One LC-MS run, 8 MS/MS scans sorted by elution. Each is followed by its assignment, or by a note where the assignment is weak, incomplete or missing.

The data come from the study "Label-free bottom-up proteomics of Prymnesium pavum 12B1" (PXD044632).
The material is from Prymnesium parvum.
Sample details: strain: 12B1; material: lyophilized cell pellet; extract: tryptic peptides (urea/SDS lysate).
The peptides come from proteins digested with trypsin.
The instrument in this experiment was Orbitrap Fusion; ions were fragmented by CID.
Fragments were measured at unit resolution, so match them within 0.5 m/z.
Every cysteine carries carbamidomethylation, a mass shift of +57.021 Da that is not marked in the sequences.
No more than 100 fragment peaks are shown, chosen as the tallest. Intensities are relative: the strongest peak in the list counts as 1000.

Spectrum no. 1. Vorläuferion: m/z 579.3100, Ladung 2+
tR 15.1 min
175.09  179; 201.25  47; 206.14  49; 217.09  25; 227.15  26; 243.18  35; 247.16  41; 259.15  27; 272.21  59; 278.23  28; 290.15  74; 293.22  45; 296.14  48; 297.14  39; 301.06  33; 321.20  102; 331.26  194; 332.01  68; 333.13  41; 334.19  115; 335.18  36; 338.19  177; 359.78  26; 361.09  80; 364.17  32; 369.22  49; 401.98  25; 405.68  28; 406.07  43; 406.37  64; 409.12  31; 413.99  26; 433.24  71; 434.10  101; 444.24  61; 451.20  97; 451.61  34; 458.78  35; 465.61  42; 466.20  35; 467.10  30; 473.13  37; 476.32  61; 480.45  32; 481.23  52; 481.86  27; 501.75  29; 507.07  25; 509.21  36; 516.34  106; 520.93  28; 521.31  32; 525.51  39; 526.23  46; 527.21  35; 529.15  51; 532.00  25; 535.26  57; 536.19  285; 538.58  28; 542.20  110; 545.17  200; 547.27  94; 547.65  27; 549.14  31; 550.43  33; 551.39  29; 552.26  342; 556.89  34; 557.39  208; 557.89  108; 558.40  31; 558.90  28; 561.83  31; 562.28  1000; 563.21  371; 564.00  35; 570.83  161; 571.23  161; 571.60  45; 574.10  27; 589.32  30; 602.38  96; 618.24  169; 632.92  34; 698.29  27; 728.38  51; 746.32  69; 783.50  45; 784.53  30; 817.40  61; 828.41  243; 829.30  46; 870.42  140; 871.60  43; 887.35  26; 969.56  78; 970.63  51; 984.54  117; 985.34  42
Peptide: not identified

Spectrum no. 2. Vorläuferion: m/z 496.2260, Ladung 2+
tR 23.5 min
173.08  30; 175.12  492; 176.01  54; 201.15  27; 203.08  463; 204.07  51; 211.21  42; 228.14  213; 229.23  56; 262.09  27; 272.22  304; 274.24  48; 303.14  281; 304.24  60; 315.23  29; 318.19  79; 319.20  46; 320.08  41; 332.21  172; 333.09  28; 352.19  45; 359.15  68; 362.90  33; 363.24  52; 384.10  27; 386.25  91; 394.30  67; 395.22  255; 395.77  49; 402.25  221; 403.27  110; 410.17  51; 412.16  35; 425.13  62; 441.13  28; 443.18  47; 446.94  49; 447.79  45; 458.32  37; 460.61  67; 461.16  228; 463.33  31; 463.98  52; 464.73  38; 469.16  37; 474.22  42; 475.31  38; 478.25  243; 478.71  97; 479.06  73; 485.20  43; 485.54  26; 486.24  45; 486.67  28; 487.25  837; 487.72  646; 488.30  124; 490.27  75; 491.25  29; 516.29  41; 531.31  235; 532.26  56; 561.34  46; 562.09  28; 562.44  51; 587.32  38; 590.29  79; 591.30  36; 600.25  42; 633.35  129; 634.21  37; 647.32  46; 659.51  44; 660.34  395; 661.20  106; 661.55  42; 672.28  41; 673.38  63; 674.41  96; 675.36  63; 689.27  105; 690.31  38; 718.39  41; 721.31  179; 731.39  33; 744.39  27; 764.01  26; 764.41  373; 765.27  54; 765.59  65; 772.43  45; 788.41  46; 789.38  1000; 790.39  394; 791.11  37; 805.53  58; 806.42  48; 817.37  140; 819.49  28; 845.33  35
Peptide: AMEEEVQR, probability 98%
PTMs: none; Backbone bonds with an ion: 6 of 7; Source protein: NAD(P)-binding domain-containing protein (AB1Y20_009389, A0AB34K1X5)
Labelled peaks: 789.38 (y6+) | 487.25 (parent-H2O++) | 175.12 (y1+ or a2+) | 203.08 (b2+) | 660.34 (y5+) | 790.39 (y6+ iso1) | 303.14 (y2+) | 395.22 (y6++) | 531.31 (y4+) | 461.16 (b4+) | 402.25 (y3+) | 332.21 (b3+) | 817.37 (b7+) | 661.20 (y5+ iso1) | 689.27 (b6+) | 386.25 (y6-H2O++) | 590.29 (b5+) | 532.26 (y4+ iso1) | 443.18 (b4-H2O+) | 690.31 (b6+ iso1) | 591.30 (b5+ iso1)

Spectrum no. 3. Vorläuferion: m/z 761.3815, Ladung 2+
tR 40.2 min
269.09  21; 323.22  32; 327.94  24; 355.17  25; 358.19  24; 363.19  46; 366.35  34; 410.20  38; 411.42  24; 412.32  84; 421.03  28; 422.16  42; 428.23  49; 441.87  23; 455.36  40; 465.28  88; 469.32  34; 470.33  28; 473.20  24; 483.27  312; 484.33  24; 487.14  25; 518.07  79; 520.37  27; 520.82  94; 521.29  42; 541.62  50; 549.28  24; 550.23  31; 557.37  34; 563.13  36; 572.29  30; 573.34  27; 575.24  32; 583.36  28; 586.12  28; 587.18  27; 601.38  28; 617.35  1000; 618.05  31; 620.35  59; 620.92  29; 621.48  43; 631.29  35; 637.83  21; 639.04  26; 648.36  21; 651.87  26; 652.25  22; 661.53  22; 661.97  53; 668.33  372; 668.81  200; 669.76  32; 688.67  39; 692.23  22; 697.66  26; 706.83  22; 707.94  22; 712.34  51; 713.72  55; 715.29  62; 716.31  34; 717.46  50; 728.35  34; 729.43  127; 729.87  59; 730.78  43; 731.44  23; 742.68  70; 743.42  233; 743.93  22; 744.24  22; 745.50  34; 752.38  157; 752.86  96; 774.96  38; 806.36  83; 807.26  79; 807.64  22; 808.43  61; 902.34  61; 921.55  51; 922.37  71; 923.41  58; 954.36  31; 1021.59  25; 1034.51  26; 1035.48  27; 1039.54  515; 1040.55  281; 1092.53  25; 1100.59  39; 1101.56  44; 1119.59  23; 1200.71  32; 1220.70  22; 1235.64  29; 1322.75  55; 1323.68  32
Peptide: VSPAGAPPVDEAQQR, probability 65%
Labelled peaks: 1039.54 (y9+) | 668.33 (y13++) | 483.27 (b6+) | 1040.55 (y9+ iso1) | 752.38 (parent-H2O++) | 729.43 (y6-NH3+) | 465.28 (b6-H2O+) | 412.32 (b5+) | 455.36 (a6+) | 631.29 (y5+) | 728.35 (y6-H2O+) | 1021.59 (y9-H2O+) | 355.17 (b4+) | 1092.53 (y10-H2O+) | 1220.70 (y12-H2O+)

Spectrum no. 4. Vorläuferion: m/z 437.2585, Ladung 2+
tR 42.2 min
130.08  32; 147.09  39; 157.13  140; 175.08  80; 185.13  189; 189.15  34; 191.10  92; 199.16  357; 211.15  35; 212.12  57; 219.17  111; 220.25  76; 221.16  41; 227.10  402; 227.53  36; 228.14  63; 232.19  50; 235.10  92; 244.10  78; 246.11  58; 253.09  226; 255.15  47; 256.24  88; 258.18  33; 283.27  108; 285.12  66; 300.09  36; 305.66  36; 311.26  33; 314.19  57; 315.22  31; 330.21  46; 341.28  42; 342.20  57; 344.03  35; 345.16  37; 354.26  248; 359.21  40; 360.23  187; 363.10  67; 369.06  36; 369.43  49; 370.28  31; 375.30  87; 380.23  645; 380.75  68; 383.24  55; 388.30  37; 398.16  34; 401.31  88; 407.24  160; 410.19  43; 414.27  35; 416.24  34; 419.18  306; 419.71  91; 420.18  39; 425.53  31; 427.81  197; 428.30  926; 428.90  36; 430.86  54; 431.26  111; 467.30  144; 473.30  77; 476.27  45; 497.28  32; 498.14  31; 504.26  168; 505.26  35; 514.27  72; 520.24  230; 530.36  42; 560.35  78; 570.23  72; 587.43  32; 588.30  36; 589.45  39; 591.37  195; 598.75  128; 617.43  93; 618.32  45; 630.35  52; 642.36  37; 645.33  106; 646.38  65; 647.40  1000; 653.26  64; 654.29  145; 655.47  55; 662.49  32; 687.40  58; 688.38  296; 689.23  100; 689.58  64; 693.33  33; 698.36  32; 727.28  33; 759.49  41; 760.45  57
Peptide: LLSSLQGR, probability 98%
PTMs: none; Backbone bonds with an ion: 7 of 7; Source protein: MRH domain-containing protein (AB1Y20_014279, A0AB34IGL5)
Labelled peaks: 647.40 (y6+) | 428.30 (parent-H2O++) | 227.10 (b2+) | 199.16 (a2+) | 360.23 (y3+) | 157.13 (y1-H2O+) | 401.31 (b4+) | 175.08 (y1+) | 560.35 (y5+) | 473.30 (y4+) | 514.27 (b5+) | 760.45 (y7+) | 314.19 (b3+) | 383.24 (b4-H2O+) | 232.19 (y2+) | 642.36 (b6+)

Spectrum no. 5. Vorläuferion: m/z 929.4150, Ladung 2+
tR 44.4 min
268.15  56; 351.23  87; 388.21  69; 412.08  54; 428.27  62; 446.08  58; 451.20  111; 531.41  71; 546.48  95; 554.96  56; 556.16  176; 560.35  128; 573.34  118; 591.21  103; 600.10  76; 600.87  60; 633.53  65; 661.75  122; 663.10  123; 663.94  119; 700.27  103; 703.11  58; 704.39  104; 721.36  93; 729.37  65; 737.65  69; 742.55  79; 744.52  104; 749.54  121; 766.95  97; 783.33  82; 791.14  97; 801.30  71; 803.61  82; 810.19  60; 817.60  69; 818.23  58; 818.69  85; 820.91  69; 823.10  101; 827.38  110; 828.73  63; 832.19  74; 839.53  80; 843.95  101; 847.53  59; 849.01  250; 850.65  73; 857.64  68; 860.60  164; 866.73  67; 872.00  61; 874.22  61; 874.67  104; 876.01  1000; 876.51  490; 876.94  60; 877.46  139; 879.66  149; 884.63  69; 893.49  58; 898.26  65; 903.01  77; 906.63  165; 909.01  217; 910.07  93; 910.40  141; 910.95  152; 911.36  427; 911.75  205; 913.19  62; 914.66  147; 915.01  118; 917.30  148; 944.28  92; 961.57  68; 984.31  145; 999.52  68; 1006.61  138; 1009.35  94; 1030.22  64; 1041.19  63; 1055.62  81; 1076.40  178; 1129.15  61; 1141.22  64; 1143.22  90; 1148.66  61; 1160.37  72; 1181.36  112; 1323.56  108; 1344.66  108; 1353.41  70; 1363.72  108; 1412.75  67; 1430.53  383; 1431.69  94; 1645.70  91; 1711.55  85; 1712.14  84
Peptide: unknown

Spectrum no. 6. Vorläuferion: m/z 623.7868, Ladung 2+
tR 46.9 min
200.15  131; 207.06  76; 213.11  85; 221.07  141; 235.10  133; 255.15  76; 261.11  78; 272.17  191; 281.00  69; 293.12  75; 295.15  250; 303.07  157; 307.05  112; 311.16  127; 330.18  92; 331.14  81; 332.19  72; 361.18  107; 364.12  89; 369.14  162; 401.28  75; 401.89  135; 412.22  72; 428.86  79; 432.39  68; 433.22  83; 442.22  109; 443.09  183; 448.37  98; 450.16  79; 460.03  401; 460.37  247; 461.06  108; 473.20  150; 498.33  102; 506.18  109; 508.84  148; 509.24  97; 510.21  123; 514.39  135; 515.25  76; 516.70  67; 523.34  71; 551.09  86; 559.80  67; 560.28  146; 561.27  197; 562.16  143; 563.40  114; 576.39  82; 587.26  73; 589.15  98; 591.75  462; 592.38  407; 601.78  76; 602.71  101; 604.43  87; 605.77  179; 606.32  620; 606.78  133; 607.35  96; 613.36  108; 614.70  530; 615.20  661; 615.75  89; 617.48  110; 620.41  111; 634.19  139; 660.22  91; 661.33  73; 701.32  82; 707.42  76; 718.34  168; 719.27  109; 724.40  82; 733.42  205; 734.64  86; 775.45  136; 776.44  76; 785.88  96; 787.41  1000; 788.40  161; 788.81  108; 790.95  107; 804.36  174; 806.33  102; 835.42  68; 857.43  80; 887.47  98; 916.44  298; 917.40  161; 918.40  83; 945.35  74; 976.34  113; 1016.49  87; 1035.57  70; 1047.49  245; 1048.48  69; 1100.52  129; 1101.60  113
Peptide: AGAMEPELSGER, probability 95%
PTMs: none; Backbone bonds with an ion: 7 of 11; Source protein: Sulfhydryl oxidase (AB1Y20_017729, A0AB34JPS8)
Labelled peaks: 787.41 (y7+) | 615.20 (parent-H2O++) | 460.03 (b5+) | 916.44 (y8+) | 1047.49 (y9+) | 561.27 (y5+) | 917.40 (y8+ iso1) | 788.40 (y7+ iso1) | 200.15 (b3+) | 1100.52 (y10-H2O+) | 1101.60 (y10-H2O+ iso1) | 442.22 (b5-H2O+) | 361.18 (y3+) | 448.37 (y4+) | 331.14 (b4+) | 1048.48 (y9+ iso1) | 559.80 (y10++)

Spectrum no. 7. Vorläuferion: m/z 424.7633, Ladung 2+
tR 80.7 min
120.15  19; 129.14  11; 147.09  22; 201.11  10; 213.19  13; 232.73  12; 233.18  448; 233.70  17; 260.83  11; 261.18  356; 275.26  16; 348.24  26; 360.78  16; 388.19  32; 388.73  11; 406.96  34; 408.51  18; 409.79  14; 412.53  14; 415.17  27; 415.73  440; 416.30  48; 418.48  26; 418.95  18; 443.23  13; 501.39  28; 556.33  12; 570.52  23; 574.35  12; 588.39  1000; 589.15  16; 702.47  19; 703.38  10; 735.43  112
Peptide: LFSLLQK, probability 95%
PTMs: none; Backbone bonds with an ion: 5 of 6; Source protein: Histidine kinase (AB1Y20_004526, A0AB34IZC8)
Labelled peaks: 588.39 (y5+) | 233.18 (a2+) | 415.73 (parent-H2O++) | 261.18 (b2+) | 735.43 (y6+) | 388.19 (y3+) | 501.39 (y4+) | 348.24 (b3+) | 570.52 (y5-H2O+) | 147.09 (y1+) | 702.47 (b6+) | 703.38 (b6+ iso1)

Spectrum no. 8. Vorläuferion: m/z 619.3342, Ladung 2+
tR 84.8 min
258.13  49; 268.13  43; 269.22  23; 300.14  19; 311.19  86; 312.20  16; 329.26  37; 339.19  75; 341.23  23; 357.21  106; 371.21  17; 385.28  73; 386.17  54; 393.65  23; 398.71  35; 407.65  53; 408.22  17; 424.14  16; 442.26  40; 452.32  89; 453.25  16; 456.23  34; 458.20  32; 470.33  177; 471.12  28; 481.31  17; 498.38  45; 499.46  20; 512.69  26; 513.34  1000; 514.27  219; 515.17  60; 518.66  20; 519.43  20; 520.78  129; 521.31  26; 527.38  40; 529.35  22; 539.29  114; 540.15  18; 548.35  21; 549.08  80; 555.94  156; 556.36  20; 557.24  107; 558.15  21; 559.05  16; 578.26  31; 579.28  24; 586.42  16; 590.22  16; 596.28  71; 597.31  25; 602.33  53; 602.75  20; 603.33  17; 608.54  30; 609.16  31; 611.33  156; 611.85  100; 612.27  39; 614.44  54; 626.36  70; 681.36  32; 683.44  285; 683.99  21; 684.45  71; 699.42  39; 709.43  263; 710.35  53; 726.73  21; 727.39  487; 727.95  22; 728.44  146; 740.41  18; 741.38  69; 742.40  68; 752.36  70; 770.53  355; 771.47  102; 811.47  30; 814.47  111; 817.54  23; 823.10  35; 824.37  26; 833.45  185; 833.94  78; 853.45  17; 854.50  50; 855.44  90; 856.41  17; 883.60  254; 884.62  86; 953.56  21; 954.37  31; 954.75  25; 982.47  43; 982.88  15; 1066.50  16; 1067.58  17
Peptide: unassigned